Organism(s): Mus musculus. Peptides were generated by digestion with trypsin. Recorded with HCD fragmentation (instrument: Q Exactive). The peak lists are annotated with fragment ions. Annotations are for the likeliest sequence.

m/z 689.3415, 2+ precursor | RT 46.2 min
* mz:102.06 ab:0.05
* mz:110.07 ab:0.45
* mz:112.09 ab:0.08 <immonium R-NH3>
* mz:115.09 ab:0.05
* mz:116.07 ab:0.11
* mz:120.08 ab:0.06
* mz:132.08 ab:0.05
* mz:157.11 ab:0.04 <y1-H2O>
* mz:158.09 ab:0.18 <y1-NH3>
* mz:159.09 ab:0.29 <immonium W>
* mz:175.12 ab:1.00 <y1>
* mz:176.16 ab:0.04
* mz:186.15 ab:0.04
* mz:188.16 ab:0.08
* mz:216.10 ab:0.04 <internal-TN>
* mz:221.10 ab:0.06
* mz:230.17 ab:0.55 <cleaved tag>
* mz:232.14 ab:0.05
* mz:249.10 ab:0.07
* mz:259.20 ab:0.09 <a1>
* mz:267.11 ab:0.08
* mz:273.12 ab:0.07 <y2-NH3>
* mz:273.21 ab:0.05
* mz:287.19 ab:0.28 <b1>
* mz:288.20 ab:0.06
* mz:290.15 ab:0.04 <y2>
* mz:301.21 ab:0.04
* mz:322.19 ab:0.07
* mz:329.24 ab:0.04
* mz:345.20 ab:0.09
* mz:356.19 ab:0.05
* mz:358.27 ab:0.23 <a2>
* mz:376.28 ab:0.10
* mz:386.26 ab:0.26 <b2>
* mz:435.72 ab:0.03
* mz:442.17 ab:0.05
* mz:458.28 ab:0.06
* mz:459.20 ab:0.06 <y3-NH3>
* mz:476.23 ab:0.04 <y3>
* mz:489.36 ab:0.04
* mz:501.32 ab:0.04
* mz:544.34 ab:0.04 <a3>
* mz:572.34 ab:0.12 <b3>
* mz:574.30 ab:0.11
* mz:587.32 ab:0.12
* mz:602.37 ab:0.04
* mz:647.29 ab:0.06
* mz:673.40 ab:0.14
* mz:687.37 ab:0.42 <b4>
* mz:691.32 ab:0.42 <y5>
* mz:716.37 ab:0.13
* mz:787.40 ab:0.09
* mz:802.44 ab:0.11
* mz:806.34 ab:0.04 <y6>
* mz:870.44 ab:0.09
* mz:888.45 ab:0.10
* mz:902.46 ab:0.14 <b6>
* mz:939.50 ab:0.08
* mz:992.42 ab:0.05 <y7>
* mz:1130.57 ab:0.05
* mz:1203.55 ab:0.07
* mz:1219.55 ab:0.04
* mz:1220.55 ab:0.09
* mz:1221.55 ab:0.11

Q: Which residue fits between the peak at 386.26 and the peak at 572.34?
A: The difference is 186.08, which corresponds to tryptophan (W), residue mass 186.08.

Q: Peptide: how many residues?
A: 9 residues in total.

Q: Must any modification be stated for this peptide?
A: The answer is yes: a TMT 6/10/11-plex tag on the N-terminus.

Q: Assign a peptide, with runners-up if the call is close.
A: (tmt)-GVWDTNWDR (prob. 99%)

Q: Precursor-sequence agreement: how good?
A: The theoretical value, m/z 689.3411, yields a relative error of +0.6 ppm.

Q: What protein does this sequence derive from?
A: Serine/threonine-protein phosphatase PGAM5, mitochondrial (Pgam5, Q8BX10), residues 55 to 63.

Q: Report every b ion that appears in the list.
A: b1, b2, b3, b4 and b6.